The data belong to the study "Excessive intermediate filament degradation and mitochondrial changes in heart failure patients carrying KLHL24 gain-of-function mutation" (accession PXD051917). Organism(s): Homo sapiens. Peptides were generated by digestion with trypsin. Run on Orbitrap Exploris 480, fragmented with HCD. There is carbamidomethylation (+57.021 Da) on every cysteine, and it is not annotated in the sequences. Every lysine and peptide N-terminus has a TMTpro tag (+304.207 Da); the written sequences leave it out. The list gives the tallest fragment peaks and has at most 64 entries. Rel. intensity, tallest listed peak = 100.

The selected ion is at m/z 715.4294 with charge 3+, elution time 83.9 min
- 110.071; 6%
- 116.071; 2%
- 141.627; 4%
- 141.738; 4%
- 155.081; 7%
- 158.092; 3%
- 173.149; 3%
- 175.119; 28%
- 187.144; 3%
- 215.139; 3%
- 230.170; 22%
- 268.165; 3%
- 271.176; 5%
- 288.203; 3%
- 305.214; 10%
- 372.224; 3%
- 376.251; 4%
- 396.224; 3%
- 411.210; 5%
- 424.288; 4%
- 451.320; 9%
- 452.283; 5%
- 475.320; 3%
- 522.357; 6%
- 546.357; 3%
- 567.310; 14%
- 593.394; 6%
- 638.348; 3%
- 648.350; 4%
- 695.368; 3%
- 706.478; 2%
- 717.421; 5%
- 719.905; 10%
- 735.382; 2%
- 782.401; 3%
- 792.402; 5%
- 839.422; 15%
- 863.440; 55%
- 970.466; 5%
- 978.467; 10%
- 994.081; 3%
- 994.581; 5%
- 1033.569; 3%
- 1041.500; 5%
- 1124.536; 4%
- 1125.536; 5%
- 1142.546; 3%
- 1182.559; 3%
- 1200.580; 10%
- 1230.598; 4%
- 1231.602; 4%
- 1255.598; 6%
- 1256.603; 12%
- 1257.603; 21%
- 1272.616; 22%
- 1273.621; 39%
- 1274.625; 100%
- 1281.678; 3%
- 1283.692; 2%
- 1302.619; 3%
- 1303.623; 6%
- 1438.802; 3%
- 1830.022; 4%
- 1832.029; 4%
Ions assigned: 305.214 is cleaved tag, 451.320 is y1, 522.357 is y2, 593.394 is y3, 706.478 is y4, 719.905 is b7^2+, 1438.802 is b7
Matches:
1. SKQLEEDIAAK [0.90]
Mods: only the fixed ones; Chemical formula: C76[13C]21H165N17[15N]6O29; Bonds covered: 4 of 10; Protein match: Isoform 6 of Tropomyosin alpha-1 chain (TPM1, P09493-6); Species: Homo sapiens; Precursor neutral mass: 2143.266 Da
Probable second peptide in the scan: FDAGSGMATIR, 2+, precursor 715.38. Ions: 175.119 is y1, 288.203 is y2, 567.310 is b2, 638.348 is b3, 648.350 is y6, 695.368 is b4, 735.382 is y7, 782.401 is b5, 792.402 is y8, 839.422 is b6, 863.440 is y9, 970.466 is b7, 978.467 is y10, 1041.500 is b8, 1142.546 is b9